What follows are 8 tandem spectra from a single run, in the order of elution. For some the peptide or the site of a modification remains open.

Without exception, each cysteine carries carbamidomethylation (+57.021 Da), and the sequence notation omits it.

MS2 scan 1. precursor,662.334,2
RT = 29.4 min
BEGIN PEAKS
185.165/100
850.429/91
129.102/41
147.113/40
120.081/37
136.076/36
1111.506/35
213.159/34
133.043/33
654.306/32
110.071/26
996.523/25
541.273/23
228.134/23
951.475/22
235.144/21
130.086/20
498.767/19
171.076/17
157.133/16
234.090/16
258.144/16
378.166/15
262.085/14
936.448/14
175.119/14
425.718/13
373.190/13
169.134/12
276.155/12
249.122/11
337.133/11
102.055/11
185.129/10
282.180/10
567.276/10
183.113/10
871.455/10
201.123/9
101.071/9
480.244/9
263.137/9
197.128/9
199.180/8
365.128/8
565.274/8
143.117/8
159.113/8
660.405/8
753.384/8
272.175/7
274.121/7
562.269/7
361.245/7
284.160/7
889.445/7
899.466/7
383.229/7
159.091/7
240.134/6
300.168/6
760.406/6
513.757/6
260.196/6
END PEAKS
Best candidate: VICTPVSSGFEK (near certain)
Identified fragments: 102.06 immonium E; 120.08 immonium F; 129.10 y1-H2O; 130.09 y1-NH3; 133.04 immonium C(cam); 147.11 y1; 169.13 internal PV-CO; 185.17 a2; 197.13 internal PV; 213.16 b2; 234.09 internal CT-CO; 258.14 y2-H2O; 262.09 internal CT; 274.12 internal IC; 276.16 y2; 284.16 internal PVS; 373.19 b3; 425.72 y8++; 480.24 y4; 567.28 y5; 654.31 y6; 850.43 y8; 951.48 y9; 1111.51 y10

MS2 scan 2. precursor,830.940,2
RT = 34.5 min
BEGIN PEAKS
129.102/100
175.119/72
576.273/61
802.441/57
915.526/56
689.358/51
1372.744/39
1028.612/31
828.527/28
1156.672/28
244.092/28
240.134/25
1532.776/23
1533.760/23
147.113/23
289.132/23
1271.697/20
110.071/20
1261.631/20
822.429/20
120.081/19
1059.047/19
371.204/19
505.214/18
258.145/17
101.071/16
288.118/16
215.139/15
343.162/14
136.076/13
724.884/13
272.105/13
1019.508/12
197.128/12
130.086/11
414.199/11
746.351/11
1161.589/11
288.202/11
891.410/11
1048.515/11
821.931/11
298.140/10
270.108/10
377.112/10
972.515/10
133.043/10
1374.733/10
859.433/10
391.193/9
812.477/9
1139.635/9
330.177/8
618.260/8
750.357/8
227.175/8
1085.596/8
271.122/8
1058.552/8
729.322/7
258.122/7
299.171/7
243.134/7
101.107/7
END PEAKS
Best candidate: KCTDQLLLLGQTDR (near certain)
Identified fragments: 101.07 immonium Q; 101.11 a1; 133.04 immonium C(cam); 175.12 y1; 227.18 internal LL; 244.09 internal DQ; 271.12 b2-H2O; 272.11 b2-NH3; 289.13 b2; 299.17 internal LGQ; 377.11 internal CTD; 391.19 y3; 576.27 y5; 689.36 y6; 729.32 b6-NH3; 746.35 b6; 802.44 y7; 821.93 prec-H2O++; 822.43 prec-NH3++; 859.43 b7; 915.53 y8; 972.52 b8; 1028.61 y9; 1085.60 b9; 1139.64 y10-NH3; 1156.67 y10; 1271.70 y11; 1372.74 y12; 1532.78 y13

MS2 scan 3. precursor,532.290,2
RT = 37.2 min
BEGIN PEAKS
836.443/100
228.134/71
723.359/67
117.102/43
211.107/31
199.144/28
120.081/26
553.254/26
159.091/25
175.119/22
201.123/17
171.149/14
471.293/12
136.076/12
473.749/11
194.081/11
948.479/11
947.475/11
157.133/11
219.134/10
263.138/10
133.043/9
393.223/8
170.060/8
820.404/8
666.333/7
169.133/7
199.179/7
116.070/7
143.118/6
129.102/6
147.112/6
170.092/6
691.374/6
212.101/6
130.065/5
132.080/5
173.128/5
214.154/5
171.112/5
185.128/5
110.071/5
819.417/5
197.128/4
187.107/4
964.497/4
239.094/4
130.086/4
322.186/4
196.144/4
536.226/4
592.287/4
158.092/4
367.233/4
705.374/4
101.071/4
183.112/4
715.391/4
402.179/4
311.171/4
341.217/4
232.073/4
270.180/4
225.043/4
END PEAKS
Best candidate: VQLGICAFR (near certain)
Identified fragments: 101.07 immonium Q; 120.08 immonium F; 133.04 immonium C(cam); 143.12 internal LG-CO; 158.09 y1-NH3; 171.11 internal LG; 175.12 y1; 211.11 b2-NH3; 228.13 b2; 232.07 internal CA; 322.19 y2; 341.22 b3; 393.22 y3; 402.18 internal GICA; 536.23 y4-NH3; 553.25 y4; 666.33 y5; 723.36 y6; 819.42 y7-NH3; 836.44 y7; 947.48 y8-NH3; 948.48 y8-NH3 isotope; 964.50 y8

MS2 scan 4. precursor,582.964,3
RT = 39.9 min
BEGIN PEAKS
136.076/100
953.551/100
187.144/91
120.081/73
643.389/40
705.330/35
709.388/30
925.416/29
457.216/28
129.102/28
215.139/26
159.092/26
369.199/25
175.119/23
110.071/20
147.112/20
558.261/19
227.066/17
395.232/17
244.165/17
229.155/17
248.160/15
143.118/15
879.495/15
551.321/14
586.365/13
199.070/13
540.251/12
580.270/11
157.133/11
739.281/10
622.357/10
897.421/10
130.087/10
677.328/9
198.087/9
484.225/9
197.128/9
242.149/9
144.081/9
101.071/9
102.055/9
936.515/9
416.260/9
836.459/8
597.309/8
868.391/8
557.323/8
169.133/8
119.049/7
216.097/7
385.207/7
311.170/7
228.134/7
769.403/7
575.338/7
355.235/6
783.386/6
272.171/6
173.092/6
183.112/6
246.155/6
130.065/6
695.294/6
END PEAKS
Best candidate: RANN(deam)TFYGLSAGVFTK (toss-up) / RAN(deam)NTFYGLSAGVFTK (toss-up)
Identified fragments, assuming the first: 120.08 immonium F; 129.10 y1-H2O; 130.09 y1-NH3; 136.08 immonium Y; 147.11 y1; 198.09 internal SAG-H2O; 216.10 internal SAG; 228.13 internal AGV; 248.16 y2; 395.23 y3; 457.22 b4; 540.25 b5-H2O; 551.32 y5; 558.26 b5; 622.36 y6; 705.33 b6; 709.39 y7; 868.39 b7; 879.50 y9; 897.42 a8; 925.42 b8

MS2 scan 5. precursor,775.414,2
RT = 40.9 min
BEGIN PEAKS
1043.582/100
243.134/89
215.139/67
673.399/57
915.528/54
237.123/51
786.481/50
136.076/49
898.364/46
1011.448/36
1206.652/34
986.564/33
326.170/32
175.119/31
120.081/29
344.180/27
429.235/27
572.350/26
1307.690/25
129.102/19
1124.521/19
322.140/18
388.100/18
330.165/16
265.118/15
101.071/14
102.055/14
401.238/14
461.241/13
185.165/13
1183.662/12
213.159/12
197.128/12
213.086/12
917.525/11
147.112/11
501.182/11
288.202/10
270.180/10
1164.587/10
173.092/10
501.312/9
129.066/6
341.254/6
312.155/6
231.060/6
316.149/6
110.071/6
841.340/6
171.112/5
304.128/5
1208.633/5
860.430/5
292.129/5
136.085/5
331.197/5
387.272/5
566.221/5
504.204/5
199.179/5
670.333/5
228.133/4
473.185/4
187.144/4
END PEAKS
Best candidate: LETYGAELTANVLR (near certain)
Identified fragments: 101.07 internal GA-CO; 102.06 immonium E; 129.07 internal GA; 136.08 immonium Y; 173.09 internal TA; 175.12 y1; 185.17 internal VL-CO; 213.16 internal VL; 215.14 a2; 237.12 internal TY-CO; 243.13 b2; 265.12 internal TY; 288.20 y2; 292.13 internal YGA; 304.13 internal TYG-H2O; 322.14 internal TYG; 326.17 b3-H2O; 344.18 b3; 387.27 y3; 501.31 y4; 572.35 y5; 673.40 y6; 786.48 y7; 915.53 y8; 986.56 y9; 1043.58 y10; 1206.65 y11; 1307.69 y12

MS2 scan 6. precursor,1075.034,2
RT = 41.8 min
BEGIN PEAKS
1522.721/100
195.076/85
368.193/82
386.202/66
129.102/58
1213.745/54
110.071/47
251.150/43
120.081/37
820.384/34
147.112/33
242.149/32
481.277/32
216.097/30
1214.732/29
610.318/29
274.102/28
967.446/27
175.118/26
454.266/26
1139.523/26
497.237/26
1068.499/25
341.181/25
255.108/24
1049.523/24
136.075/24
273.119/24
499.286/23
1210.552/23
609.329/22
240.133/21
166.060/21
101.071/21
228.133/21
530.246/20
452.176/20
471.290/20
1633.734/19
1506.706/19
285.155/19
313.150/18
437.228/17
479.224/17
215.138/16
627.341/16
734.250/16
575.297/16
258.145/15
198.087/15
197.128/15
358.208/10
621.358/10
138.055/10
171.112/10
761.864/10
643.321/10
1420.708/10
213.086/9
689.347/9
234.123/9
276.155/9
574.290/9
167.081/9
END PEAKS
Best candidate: IGNTIQPSQAATFMNDAIEK (near certain)
Identified fragments: 101.07 immonium Q; 120.08 immonium F; 129.10 y1-H2O; 147.11 y1; 171.11 b2; 255.11 internal GNT-H2O; 258.15 y2-H2O; 273.12 internal GNT; 276.16 y2; 285.16 b3; 313.15 internal QPS; 358.21 a4; 368.19 b4-H2O; 386.20 b4; 471.29 a5; 481.28 b5-H2O; 499.29 b5; 575.30 y5; 609.33 b6-H2O; 610.32 b6-NH3; 627.34 b6; 689.35 y6; 761.86 y14++; 820.38 y7; 967.45 y8; 1068.50 y9; 1522.72 y14; 1633.73 y15-NH3

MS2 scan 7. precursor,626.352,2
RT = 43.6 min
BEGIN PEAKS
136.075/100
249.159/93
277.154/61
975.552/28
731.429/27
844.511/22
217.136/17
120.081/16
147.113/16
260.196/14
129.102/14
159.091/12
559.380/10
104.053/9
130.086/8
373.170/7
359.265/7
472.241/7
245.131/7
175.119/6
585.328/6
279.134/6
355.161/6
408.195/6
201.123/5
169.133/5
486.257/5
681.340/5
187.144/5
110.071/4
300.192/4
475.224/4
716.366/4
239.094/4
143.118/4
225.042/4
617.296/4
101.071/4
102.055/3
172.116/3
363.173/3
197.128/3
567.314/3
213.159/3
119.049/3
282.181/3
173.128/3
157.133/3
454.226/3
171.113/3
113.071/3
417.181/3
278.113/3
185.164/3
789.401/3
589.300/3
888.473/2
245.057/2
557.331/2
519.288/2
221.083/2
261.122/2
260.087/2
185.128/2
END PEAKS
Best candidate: YLMLGDSLVLK (near certain)
Identified fragments: 104.05 immonium M; 129.10 y1-H2O; 130.09 y1-NH3; 136.08 immonium Y; 143.12 internal LG-CO; 147.11 y1; 171.11 internal LG; 173.13 internal SL-CO; 185.16 internal LV-CO; 201.12 internal SL; 213.16 internal LV; 217.14 internal LM-CO; 245.13 internal LM; 249.16 a2; 260.09 internal GDS; 260.20 y2; 277.15 b2; 282.18 internal SLV-H2O; 300.19 internal SLV; 359.27 y3; 373.17 internal LGDS; 408.20 b3; 417.18 internal MLGD; 559.38 y5; 731.43 y7; 844.51 y8; 975.55 y9

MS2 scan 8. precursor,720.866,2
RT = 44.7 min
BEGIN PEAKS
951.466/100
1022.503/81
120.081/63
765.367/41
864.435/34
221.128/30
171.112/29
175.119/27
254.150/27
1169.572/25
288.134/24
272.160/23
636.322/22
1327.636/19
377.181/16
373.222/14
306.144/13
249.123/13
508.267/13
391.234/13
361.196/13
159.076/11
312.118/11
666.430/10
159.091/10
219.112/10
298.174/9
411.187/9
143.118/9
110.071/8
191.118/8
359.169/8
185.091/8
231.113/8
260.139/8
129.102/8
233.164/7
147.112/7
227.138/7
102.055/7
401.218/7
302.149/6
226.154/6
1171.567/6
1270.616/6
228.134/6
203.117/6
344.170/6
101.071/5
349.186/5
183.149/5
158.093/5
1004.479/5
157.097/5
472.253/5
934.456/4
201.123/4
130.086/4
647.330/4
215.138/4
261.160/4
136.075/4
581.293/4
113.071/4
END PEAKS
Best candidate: IGTFASVEQFWR (near certain)
Identified fragments: 101.07 immonium Q; 102.06 immonium E; 120.08 immonium F; 143.12 a2; 158.09 y1-NH3; 159.08 internal GT; 159.09 immonium W; 171.11 b2; 175.12 y1; 191.12 internal FA-CO; 219.11 internal FA; 221.13 internal TF-CO; 231.11 internal TF-H2O; 249.12 internal TF; 254.15 b3-H2O; 272.16 b3; 288.13 internal GTF-H2O; 306.14 internal GTF; 344.17 y2-NH3; 361.20 y2; 377.18 internal GTFA; 401.22 b4-H2O; 472.25 b5-H2O; 508.27 y3; 636.32 y4; 765.37 y5; 864.44 y6; 951.47 y7; 1022.50 y8; 1169.57 y9; 1270.62 y10; 1327.64 y11

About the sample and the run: organism=Homo sapiens. The sample: run type: fraction series; strain: HCCLM3; material: cells; health: hepatocellular carcinoma; method: Q Exactive, data-dependent LC-MS/MS. Which fragmentation method? HCD.